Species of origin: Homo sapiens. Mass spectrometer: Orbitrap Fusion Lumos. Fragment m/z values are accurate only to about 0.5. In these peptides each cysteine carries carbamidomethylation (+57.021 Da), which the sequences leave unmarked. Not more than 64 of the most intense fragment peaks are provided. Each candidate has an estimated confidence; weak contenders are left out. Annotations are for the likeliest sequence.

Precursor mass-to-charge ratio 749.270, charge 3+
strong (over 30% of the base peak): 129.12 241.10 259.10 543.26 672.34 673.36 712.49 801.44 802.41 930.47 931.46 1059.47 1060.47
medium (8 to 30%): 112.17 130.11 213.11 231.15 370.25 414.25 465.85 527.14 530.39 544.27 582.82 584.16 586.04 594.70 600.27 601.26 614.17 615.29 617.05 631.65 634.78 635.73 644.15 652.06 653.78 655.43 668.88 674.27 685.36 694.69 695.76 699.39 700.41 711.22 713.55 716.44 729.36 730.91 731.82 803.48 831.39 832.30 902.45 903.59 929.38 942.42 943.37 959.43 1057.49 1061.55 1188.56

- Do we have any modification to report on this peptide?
  Yes, report phosphorylation on Y10 and phosphorylation on S14.

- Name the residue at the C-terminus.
  Lysine, K.

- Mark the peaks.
    543.26 y(8)++
  672.34 y(10)++
  801.44 y(12)++
  930.47 y(14)++
  1059.47 y(16)++
  259.10 b(4)++
  129.12 y(1)-H2O
  241.10 b(2)-NH3
  370.25 b(3)-NH3

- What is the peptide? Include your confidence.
  KEEEEEEEEY[Phospho]DEGS[Phospho]NLK (confidence 0.85)

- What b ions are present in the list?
  b4.

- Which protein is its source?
  Malectin (MLEC, Q14165), residues 230 to 246.

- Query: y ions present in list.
  y8, y10, y12, y14 and y16.